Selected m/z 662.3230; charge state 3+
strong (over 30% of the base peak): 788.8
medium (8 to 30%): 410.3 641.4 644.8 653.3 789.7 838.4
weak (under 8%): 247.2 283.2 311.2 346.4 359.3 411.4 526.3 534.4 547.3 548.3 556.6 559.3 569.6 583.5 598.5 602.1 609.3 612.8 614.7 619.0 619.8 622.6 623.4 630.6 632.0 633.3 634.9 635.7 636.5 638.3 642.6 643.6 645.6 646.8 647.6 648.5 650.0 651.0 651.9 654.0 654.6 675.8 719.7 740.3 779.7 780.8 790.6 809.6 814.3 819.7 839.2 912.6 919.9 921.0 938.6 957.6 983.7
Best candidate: M[Oxidation]YVPEGHVVTHGSTDALR
Confidence: almost certain, 99%
Theoretical neutral mass: 1983.9473 Da
Mass error: -0.0 ppm
Intensity explained: 46%
Bond coverage: 2 of 17
Explained peaks: 311.2 b2; 410.3 b3; 411.4 b3 isotope; 653.3 b12-H2O++; 788.8 y15++; 838.4 y8-H2O or y16++

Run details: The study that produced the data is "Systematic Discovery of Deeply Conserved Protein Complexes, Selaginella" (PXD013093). The sample was obtained from Selaginella moellendorffii. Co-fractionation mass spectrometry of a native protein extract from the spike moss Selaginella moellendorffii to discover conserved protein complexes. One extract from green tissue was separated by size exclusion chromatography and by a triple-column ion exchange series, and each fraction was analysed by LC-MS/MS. Conditions of this sample: run type: fraction series; material: green tissue; extract: native protein extract, size exclusion chromatography; fraction: SEC fraction 23. The protease used was trypsin. Mass spectrometer used: Orbitrap Fusion Lumos. Fragments were measured at unit resolution, so match them within 0.5 m/z.